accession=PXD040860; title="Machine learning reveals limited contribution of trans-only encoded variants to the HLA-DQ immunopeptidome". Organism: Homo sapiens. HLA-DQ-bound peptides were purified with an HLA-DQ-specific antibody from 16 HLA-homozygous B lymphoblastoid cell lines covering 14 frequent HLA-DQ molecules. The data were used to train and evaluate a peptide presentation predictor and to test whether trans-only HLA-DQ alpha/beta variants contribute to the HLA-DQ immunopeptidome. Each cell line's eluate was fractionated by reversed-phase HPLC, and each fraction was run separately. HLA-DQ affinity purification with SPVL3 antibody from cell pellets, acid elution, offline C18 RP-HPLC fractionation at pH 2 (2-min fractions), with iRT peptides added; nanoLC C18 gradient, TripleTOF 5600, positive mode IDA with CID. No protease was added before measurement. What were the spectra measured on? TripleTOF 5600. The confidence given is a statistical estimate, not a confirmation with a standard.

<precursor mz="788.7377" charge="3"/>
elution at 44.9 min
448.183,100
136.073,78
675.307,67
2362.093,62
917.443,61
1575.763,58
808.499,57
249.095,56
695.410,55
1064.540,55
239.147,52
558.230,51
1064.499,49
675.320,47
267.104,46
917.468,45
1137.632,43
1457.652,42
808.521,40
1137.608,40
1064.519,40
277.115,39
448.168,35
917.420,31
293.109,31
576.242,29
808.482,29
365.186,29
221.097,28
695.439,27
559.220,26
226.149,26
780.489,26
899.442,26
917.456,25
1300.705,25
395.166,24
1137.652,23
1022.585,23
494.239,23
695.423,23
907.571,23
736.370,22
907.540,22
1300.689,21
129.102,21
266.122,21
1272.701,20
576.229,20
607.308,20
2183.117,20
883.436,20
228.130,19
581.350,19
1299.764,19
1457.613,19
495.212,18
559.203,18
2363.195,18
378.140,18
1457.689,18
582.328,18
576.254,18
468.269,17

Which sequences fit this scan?
LPKEINLVDDYFELVQHEY
Conf.: 99%

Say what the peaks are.
- 136.073: imm(Y)
- 293.109: y2-H2O
- 395.166: internal QHE
- 448.183: y3
- 468.269: b4
- 494.239: internal VQHE
- 558.230: y4-H2O
- 559.220: y4-NH3
- 576.242: y4
- 581.350: b5
- 582.328: internal PKEIN
- 675.307: y5
- 695.410: b6
- 780.489: a7
- 808.499: b7
- 883.436: y14-H2O 2+
- 899.442: y7-H2O
- 907.571: b8
- 917.443: y7
- 1022.585: b9
- 1064.499: y8
- 1137.608: b10
- 1272.701: a11
- 1300.689: b11
- 1457.613: y11
- 2183.117: b18

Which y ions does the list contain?
y3, y4, y5, y7, y8 and y11.

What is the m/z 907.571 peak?
m/z 907.571 is labelled b8, which refers to the first 8 residues (LPKEINLV), charge 1+.